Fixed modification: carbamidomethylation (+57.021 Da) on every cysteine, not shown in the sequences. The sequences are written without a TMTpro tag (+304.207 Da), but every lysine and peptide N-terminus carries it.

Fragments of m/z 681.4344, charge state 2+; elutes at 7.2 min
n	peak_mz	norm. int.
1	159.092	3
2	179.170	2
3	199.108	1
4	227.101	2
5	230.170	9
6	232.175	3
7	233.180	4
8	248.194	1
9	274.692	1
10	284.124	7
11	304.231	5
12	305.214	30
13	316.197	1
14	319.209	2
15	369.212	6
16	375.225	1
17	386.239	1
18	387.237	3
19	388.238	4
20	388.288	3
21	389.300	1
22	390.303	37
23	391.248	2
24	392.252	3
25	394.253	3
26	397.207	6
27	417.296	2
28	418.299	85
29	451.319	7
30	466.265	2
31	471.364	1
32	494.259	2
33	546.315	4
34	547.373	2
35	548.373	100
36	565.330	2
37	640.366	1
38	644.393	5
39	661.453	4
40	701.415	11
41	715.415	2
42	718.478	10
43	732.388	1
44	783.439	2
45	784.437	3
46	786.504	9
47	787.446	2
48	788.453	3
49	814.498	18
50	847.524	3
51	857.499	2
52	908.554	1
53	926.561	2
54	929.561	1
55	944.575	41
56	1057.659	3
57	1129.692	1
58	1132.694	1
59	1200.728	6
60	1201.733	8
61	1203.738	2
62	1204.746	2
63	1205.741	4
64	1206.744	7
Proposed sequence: LPEGLPK 0.99
Theoretical neutral mass: 1360.8575 Da
Mass error: -2.4 ppm
Cleavages seen: 6 of 6
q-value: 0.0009
Species: Homo sapiens
Termini: one end was not made by the enzyme
Order not fixed by the main ion series: none
Ions assigned:
y1 451.319
y2 548.373
y3 661.453
y4 718.478
y5 847.524
y6 944.575
b1 418.299
b3 644.393
b4 701.415
b5 814.498
y6-H2O 926.561
a1 390.303
a5 786.504
int(PE-CO) 199.108
int(PE) 227.101
int(PEG) 284.124
int(PEGL) 397.207
int(PEGLP) 494.259
cleaved tag 305.214

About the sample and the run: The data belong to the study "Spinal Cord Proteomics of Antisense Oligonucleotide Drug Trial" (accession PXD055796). This one is from Homo sapiens. Experimental condition: run type: fraction series; material: spinal cord tissue; extract: high-pH reversed-phase peptide fraction; fraction: 06. For digestion, trypsin was used. Instrument: Orbitrap Astral (fragmentation by HCD).